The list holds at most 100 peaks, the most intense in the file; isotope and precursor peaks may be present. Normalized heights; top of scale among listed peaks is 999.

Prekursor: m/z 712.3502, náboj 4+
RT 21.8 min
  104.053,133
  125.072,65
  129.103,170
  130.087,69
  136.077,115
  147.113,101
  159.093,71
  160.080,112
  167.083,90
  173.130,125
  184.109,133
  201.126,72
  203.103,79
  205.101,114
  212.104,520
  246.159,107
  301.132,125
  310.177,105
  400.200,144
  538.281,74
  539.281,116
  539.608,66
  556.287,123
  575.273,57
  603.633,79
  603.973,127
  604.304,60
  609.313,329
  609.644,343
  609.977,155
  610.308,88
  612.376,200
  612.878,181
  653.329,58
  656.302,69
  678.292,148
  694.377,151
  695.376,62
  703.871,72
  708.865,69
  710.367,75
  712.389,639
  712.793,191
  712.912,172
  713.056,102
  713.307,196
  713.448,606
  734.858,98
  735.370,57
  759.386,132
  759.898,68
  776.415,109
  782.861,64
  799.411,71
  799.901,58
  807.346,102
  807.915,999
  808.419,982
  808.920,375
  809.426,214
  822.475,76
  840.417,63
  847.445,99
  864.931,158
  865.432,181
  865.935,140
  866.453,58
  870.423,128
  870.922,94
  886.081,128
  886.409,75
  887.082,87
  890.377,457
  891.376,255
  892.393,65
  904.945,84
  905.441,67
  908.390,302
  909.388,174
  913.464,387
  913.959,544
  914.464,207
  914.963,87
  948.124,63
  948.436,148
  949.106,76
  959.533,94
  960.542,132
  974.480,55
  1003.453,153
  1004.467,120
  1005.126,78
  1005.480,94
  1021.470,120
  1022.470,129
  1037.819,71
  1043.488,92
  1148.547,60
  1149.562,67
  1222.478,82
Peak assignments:
147.113  y1 +K
310.177  y2 +Y
694.377  y6
822.475  y7 +K
959.533  y8 +H
708.865  y12++
759.386  y13++ +T
807.915  y14++ +P
864.931  y15++ +N
913.464  y16++ +P
609.313  y16+++
301.132  b2 +YH
400.200  b3 +V
678.292  b5 +YD
807.346  b6 +E
908.390  b7 +T
1021.470  b8 +I
129.103  y1-H2O
130.087  y1-NH3
799.411  y14-NH3++
904.945  y16-NH3++
890.377  b7-H2O
1003.453  b8-H2O
656.302  b11-H2O++
184.109  int(PN-CO)
212.104  int(PN)
136.077  Imm-Y
609.644  y16+++ iso1
609.977  y16+++ iso2
610.308  y16+++ iso3
695.376  y6 iso1
808.419  y14++ iso1
808.920  y14++ iso2
809.426  y14++ iso3
865.432  y15++ iso1
865.935  y15++ iso2
891.376  b7-H2O iso1
905.441  y16-NH3++ iso1
909.388  b7 iso1
913.959  y16++ iso1
914.464  y16++ iso2
914.963  y16++ iso3
1022.470  b8 iso1
ID: YHVYDETIPNPTDENVHKGVEVYK, secure
Molecular formula: C128H188N32O42 | Theoretical neutral mass: 2845.3559 Da | Intensity explained: 59% | Protein match: L-threonine dehydrogenase (C3Y92_00550, A0A4P6HFU0) | Location: 66-89 | Order not fixed by the main ion series: Y1-H2, Y4-D5, D13-V16, G19-V22

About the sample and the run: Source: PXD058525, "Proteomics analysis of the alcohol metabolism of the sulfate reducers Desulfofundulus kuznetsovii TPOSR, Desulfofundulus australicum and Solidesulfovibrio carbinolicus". Sample details: material: cells; genotype: wild type; treatment: electron donor: ethanol; dose: 20 mM; medium: sulfate basal medium with cobalt and vitamin B12; time: mid-exponential phase. The proteins underwent trypsin digestion. Spectra were recorded on Orbitrap Exploris 480 using HCD fragmentation.